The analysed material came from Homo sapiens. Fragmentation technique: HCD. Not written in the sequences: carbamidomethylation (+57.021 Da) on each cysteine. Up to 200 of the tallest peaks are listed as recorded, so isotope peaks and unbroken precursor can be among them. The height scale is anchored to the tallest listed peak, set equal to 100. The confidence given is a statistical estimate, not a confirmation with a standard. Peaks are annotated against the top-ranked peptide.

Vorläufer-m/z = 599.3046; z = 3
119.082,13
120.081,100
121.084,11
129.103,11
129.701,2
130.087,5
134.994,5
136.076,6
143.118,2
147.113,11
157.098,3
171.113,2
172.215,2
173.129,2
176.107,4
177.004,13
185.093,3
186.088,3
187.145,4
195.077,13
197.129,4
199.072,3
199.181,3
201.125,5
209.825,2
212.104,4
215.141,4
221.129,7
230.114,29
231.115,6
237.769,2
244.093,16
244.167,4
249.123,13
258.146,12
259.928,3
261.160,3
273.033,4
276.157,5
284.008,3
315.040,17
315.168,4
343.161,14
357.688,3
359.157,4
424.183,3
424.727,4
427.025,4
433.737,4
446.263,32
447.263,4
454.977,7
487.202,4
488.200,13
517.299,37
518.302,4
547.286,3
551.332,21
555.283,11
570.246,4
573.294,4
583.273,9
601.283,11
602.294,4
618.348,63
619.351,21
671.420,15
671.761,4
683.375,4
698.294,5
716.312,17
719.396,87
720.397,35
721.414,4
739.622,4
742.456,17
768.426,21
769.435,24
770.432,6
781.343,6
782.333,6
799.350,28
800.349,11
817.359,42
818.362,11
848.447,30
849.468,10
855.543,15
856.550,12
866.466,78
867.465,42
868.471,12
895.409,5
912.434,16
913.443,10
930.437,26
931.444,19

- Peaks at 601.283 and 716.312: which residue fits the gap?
  The separation is 115.029, consistent with aspartate (D) at residue mass 115.027.

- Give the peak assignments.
  y1 +K 147.113
y2 +E 276.157
y4 +GL 446.263
y5 +A 517.299
y6 +T 618.348
y7 +T 719.396
y8 +F 866.466
y8^2 433.737
b2 +TQ 230.114
b3 +E 359.157
b4 +E 488.200
b5 +L 601.283
b6 +D 716.312
b7 +T 817.359
b8 +L 930.437
y1-18 129.103
y1-17 130.087
y2-18 258.146
y8-18 848.447
y8-18^2 424.727
b2-18 212.104
b5-18 583.273
b6-18 698.294
b7-18 799.350
b8-18 912.434
a5 573.294
int GL-28 143.118
int GL 171.113
int TL-28 187.145
int TL-18 197.129
int TL 215.141
int FT-28 221.129
int FT-18 231.115
int FT 249.123
int LF 261.160
int EELD 487.202
imm. F 120.081
imm. F M+1 121.084
y4 M+1 447.263
y5 M+1 518.302
y6 M+1 619.351
y7 M+1 720.397
b7-18 M+1 800.349
b7 M+1 818.362
y8 M+1 867.465
y8 M+2 868.471
b8-18 M+1 913.443
b8 M+1 931.444

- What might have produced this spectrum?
  TQEELDTLFTTAGLEK
Assignment confidence: confident

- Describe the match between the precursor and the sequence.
  m/z calculated: 599.3035. Resulting error: +1.8 ppm.